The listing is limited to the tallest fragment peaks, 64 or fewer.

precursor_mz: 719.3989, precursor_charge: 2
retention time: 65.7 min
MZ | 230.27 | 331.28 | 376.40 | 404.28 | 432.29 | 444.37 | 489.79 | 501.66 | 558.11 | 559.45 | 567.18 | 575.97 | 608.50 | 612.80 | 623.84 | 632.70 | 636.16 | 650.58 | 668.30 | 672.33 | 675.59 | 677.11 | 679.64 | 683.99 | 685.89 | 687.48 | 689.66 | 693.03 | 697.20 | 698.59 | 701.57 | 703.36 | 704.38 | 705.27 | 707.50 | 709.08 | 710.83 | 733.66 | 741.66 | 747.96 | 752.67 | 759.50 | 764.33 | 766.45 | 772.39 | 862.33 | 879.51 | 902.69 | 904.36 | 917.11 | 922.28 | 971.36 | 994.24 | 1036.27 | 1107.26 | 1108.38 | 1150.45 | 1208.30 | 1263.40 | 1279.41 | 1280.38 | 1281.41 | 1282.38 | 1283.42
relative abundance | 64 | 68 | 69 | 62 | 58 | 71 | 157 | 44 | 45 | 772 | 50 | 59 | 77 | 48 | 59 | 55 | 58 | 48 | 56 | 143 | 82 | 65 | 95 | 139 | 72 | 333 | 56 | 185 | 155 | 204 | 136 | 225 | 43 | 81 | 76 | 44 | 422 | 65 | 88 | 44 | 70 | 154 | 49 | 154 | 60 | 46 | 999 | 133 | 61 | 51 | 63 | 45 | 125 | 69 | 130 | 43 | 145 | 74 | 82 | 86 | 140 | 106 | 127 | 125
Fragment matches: 679.64 [y5], 766.45 [y6 +S], 879.51 [y7 +L], 331.28 [b1 +[TMT6plex]-T], 444.37 [b2 +L], 559.45 [b3 +D], 672.33 [b4 +L], 759.50 [b5 +S], 1150.45 [b8 +YNN], 741.66 [b5-H2O], 710.83 [precursor-H2O 2+]
Leading candidate: [TMT6plex]-TLDLSYNNIR - 99%
Molecular formula: C60[13C]4H105N16[15N]O20 | Monoisotopic mass: 1436.7826 Da | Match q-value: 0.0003 | Taxon: Homo sapiens

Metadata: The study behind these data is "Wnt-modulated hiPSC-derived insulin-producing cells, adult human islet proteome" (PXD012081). Origin (species): Homo sapiens. The sample: run type: fraction series; material: hiPSC-derived pancreatic endocrine cells and adult pancreatic islets (mixed in TMT pool); extract: basic pH reversed-phase peptide fraction. Digested with trypsin. These are CID spectra acquired on Orbitrap Fusion. Fragment m/z values are accurate only to about 0.5.